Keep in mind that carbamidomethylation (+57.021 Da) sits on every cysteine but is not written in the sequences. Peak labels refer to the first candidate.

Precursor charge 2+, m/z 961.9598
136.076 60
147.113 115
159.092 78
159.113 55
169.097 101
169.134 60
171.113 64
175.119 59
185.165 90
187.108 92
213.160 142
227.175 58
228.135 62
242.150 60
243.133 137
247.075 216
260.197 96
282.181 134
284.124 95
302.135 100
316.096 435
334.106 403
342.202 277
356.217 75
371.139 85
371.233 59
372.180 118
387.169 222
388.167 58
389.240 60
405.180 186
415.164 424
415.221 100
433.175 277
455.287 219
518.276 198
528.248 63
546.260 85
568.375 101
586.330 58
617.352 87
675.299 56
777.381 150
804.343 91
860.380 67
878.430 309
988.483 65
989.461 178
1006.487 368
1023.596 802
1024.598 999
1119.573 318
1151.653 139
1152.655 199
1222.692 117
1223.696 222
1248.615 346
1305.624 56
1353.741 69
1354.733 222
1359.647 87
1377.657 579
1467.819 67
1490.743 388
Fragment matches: 147.113 = y1+, 159.113 = internal-SV-CO, 169.097 = internal-SV-H2O, 185.165 = internal-VI-CO, 187.108 = internal-SV, 213.160 = internal-VI, 242.150 = internal-IQ, 243.133 = internal-IE, 247.075 = b2+, 260.197 = y2+, 284.124 = internal-DSV-H2O, 302.135 = internal-DSV, 316.096 = b3-H2O+, 334.106 = b3+, 342.202 = internal-VIE, 371.233 = y3-H2O+, 389.240 = y3+, 405.180 = a4+, 415.164 = b4-H2O+, 415.221 = internal-DSVI, 433.175 = b4+, 528.248 = b5-H2O+, 546.260 = b5+, 617.352 = y5+, 675.299 = b6+, 777.381 = y6+, 804.343 = b7+, 878.430 = y7+, 988.483 = y8-H2O+, 989.461 = y8-NH3+, 1006.487 = y8+, 1119.573 = y9+, 1248.615 = y10+, 1359.647 = y11-H2O+, 1377.657 = y11+, 1490.743 = y12+
Best candidate: MDSVIEEIQTCVEEIK
Est. probability: 0.99
PTMs: only the fixed ones
Matched intensity: 59%
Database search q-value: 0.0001
Stretches of unproven order: M1-D2, V12-E13

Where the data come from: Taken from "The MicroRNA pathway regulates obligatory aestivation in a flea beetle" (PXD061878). The biological material was derived from Psylliodes chrysocephalus. Conditions of this sample: material: whole body, adult females (pool of 4). The protein sample was treated with trypsin for digestion. Instrument = Q Exactive; fragmentation = HCD.